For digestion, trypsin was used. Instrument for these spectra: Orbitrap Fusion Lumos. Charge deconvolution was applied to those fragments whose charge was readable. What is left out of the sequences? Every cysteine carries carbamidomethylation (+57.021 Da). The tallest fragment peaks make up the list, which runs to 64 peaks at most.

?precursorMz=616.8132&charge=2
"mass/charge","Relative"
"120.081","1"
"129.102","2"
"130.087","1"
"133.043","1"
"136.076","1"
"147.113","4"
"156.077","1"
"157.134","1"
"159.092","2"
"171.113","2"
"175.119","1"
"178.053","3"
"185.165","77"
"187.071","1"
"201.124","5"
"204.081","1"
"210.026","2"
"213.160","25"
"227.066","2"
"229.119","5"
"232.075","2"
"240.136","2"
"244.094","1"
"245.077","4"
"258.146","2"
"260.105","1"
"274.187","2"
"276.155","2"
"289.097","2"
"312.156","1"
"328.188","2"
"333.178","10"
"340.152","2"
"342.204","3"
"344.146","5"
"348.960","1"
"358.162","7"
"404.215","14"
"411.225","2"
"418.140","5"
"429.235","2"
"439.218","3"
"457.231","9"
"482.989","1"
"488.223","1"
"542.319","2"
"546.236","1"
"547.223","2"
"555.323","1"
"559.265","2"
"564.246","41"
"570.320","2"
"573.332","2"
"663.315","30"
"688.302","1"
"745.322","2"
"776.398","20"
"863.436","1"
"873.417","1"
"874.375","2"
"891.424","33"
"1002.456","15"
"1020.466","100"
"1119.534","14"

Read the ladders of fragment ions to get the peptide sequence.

A neutral mass of 1231.612 Da follows from the precursor at m/z 616.8132 with charge 2+.

y ladder as read from the C-terminus, with water plus a proton (19.018) as the base:
y1 147.113: +128.095 = K
y2 276.155: +129.042 = E
y3 333.178: +57.023 = G
y4 404.215: +71.037 = A
y5 564.246: +160.031 = C(+57.02)
y6 663.315: +99.069 = V
y7 776.398: +113.083 = L/I
y8 891.424: +115.026 = D
y9 1020.466: +129.042 = E
y10 1119.534: +99.068 = V
MH+ exceeds the last y ion by 113.09, corresponding to L/I

b ladder, read from the N-terminal end, beginning with a proton (1.007):
b2 213.160: +212.153 = a gap that may be L/I + V (this step gives no order)
b3 342.204: +129.044 = E
b4 457.231: +115.027 = D
b5 570.320: +113.089 = L/I

Match: LVEDLVCAGEK, calculated mass 1231.612 Da. Note that the steps do not separate L from I.

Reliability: 99%
Peak annotations: y1 +K (147.113), y2 +E (276.155), y3 +G (333.178), y4 +A (404.215), y5 +C (564.246), y6 +V (663.315), y7 +L (776.398), y8 +D (891.424), y9 +E (1020.466), y10 +V (1119.534), b2 +LV (213.160), b3 +E (342.204), b4 +D (457.231), b5 +L (570.320), y1-H2O (129.102), y1-NH3 (130.087), y2-H2O (258.146), y5-H2O (546.236), y5-NH3 (547.223), y8-H2O (873.417), y9-H2O (1002.456), b4-H2O (439.218), a2 (185.165), a4 (429.235), a5 (542.319), int. GE (187.071), int. VE-CO (201.124), int. CA-CO (204.081), int. ED-H2O (227.066), int. VE (229.119), int. CA (232.075), int. ED (245.077), int. VC (260.105), int. CAG (289.097), int. DLV (328.188), int. EDL-H2O (340.152), int. VED (344.146), int. EDL (358.162), int. CAGE (418.140), C(cam) immonium (133.043)